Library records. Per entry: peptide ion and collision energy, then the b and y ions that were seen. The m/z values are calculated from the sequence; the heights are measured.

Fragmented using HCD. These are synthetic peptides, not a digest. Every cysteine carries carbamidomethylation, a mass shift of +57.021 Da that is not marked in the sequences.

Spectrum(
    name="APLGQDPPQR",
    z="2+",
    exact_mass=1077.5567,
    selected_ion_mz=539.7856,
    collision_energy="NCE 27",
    peaks=[(169.097, 178, "b(2)"), (175.119, 29, "y(1)"), (282.181, 88, "b(3)"), (303.178, 5, "y(2)"), (339.203, 48, "b(4)"), (370.688, 4, "y(6)²⁺"), (399.199, 2, "y(7)²⁺"), (400.230, 28, "y(3)"), (455.741, 32, "y(8)²⁺"), (467.261, 50, "b(5)"), (497.283, 999, "y(4)"), (504.267, 460, "y(9)²⁺"), (582.288, 426, "b(6)"), (612.310, 78, "y(5)"), (679.341, 4, "b(7)"), (740.369, 49, "y(6)"), (776.394, 2, "b(8)"), (797.390, 272, "y(7)"), (904.452, 17, "b(9)"), (910.474, 165, "y(8)"), (1007.527, 9, "y(9)")]
)

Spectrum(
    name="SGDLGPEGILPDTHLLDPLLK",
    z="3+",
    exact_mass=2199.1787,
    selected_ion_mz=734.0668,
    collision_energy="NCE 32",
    peaks=[(145.061, 128, "b(2)"), (147.113, 96, "y(1)"), (260.088, 999, "b(3)"), (260.197, 136, "y(2)"), (373.172, 65, "b(4)"), (373.281, 15, "y(3)"), (430.193, 162, "b(5)"), (470.334, 680, "y(4)"), (474.797, 27, "y(8)²⁺"), (525.321, 102, "y(9)²⁺"), (582.835, 12, "y(10)²⁺"), (585.361, 65, "y(5)"), (631.361, 308, "y(11)²⁺"), (656.289, 15, "b(7)"), (687.903, 230, "y(12)²⁺"), (698.445, 94, "y(6)"), (744.445, 26, "y(13)²⁺"), (772.956, 192, "y(14)²⁺"), (811.529, 88, "y(7)"), (826.394, 26, "b(9)"), (837.477, 53, "y(15)²⁺"), (886.004, 198, "y(16)²⁺"), (914.514, 184, "y(17)²⁺"), (939.478, 18, "b(10)"), (948.588, 30, "y(8)"), (1049.635, 47, "y(9)"), (1164.662, 17, "y(10)"), (1261.715, 455, "y(11)"), (1374.799, 112, "y(12)")]
)

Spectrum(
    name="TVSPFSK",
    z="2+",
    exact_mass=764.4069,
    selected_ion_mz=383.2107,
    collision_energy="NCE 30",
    peaks=[(147.113, 314, "y(1)"), (201.123, 430, "b(2)"), (234.145, 304, "y(2)"), (239.637, 28, "y(4)²⁺"), (381.213, 166, "y(3)"), (478.266, 310, "y(4)"), (565.298, 999, "y(5)"), (664.366, 102, "y(6)")]
)

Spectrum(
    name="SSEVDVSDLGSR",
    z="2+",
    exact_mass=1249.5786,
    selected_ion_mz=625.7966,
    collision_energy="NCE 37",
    peaks=[(175.071, 194, "b(2)"), (175.119, 109, "y(1)"), (262.151, 26, "y(2)"), (304.114, 304, "b(3)"), (319.172, 119, "y(3)"), (403.182, 44, "b(4)"), (432.257, 786, "y(4)"), (518.209, 45, "b(5)"), (547.283, 138, "y(5)"), (634.315, 682, "y(6)"), (733.384, 556, "y(7)"), (848.411, 999, "y(8)"), (947.479, 398, "y(9)"), (1076.522, 86, "y(10)"), (1163.554, 6, "y(11)")]
)

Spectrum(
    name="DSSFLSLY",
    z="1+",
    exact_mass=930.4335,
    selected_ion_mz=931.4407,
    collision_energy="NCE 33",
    peaks=[(182.081, 377, "y(1)"), (203.066, 387, "b(2)"), (290.098, 920, "b(3)"), (295.165, 502, "y(2)"), (382.197, 97, "y(3)"), (437.167, 999, "b(4)"), (495.281, 50, "y(4)"), (550.251, 407, "b(5)"), (637.283, 254, "b(6)"), (750.367, 63, "b(7)")]
)

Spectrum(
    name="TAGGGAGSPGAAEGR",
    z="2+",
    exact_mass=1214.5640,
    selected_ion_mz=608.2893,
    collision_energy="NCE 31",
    peaks=[(173.092, 208, "b(2)"), (230.114, 51, "b(3)"), (232.140, 70, "y(2)"), (287.135, 36, "b(4)"), (329.169, 60, "y(7)²⁺"), (344.156, 31, "b(5)"), (361.183, 38, "y(3)"), (415.194, 60, "b(6)"), (432.220, 69, "y(4)"), (472.215, 18, "b(7)"), (503.257, 30, "y(5)"), (522.247, 82, "y(13)²⁺"), (559.247, 31, "b(8)"), (560.279, 47, "y(6)"), (657.331, 999, "y(7)"), (744.363, 179, "y(8)"), (784.358, 37, "b(11)"), (801.385, 615, "y(9)"), (872.422, 171, "y(10)"), (929.444, 134, "y(11)"), (986.465, 103, "y(12)"), (1043.486, 322, "y(13)")]
)

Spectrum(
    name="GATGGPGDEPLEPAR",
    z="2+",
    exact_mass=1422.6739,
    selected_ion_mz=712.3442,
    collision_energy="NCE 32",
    peaks=[(129.066, 13, "b(2)"), (175.119, 99, "y(1)"), (230.114, 51, "b(3)"), (287.135, 19, "b(4)"), (343.209, 731, "y(3)"), (344.156, 72, "b(5)"), (472.251, 123, "y(4)"), (498.231, 10, "b(7)"), (540.770, 567, "y(10)²⁺"), (569.280, 209, "y(11)²⁺"), (585.336, 53, "y(5)"), (597.791, 19, "y(12)²⁺"), (613.258, 19, "b(8)"), (648.315, 47, "y(13)²⁺"), (682.388, 999, "y(6)"), (742.300, 13, "b(9)"), (811.431, 325, "y(7)"), (926.458, 154, "y(8)"), (952.437, 14, "b(11)"), (983.479, 184, "y(9)"), (1080.532, 457, "y(10)"), (1137.553, 157, "y(11)"), (1194.575, 140, "y(12)"), (1295.623, 11, "y(13)")]
)

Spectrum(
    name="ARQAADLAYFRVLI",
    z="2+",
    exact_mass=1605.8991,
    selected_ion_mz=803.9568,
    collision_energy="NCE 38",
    peaks=[(132.102, 31, "y(1)"), (228.146, 323, "b(2)"), (245.186, 102, "y(2)"), (356.204, 64, "b(3)"), (363.698, 42, "b(7)²⁺"), (399.217, 70, "b(8)²⁺"), (427.241, 48, "b(4)"), (480.749, 26, "b(9)²⁺"), (498.278, 65, "b(5)"), (500.355, 69, "y(4)"), (613.305, 999, "b(6)"), (632.333, 466, "b(11)²⁺"), (647.424, 78, "y(5)"), (681.867, 102, "b(12)²⁺"), (690.388, 16, "y(12)²⁺"), (726.389, 175, "b(7)"), (738.410, 84, "b(13)²⁺"), (768.438, 87, "y(13)²⁺"), (797.426, 493, "b(8)"), (810.487, 137, "y(6)"), (881.524, 366, "y(7)"), (960.490, 334, "b(9)"), (994.608, 710, "y(8)"), (1107.558, 75, "b(10)"), (1109.635, 186, "y(9)"), (1180.672, 211, "y(10)"), (1251.710, 200, "y(11)"), (1362.728, 88, "b(12)"), (1379.768, 189, "y(12)")]
)

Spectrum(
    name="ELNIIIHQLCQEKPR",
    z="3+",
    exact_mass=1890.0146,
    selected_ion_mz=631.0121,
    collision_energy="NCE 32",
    peaks=[(175.119, 63, "y(1)"), (200.637, 7, "y(3)²⁺"), (243.134, 350, "b(2)"), (265.158, 6, "y(4)²⁺"), (272.172, 240, "y(2)"), (329.188, 10, "y(5)²⁺"), (357.177, 284, "b(3)"), (400.267, 185, "y(3)"), (409.203, 43, "y(6)²⁺"), (465.745, 25, "y(7)²⁺"), (470.261, 78, "b(4)"), (529.309, 125, "y(4)"), (529.774, 91, "y(8)²⁺"), (583.345, 20, "b(5)"), (598.304, 999, "y(9)²⁺"), (654.846, 638, "y(10)²⁺"), (657.368, 153, "y(5)"), (711.388, 856, "y(11)²⁺"), (767.930, 239, "y(12)²⁺"), (817.398, 278, "y(6)"), (824.951, 499, "y(13)²⁺"), (833.488, 17, "b(7)"), (881.493, 30, "y(14)²⁺"), (930.483, 235, "y(7)"), (961.547, 8, "b(8)"), (1058.541, 305, "y(8)"), (1195.600, 158, "y(9)"), (1308.684, 64, "y(10)"), (1421.768, 16, "y(11)")]
)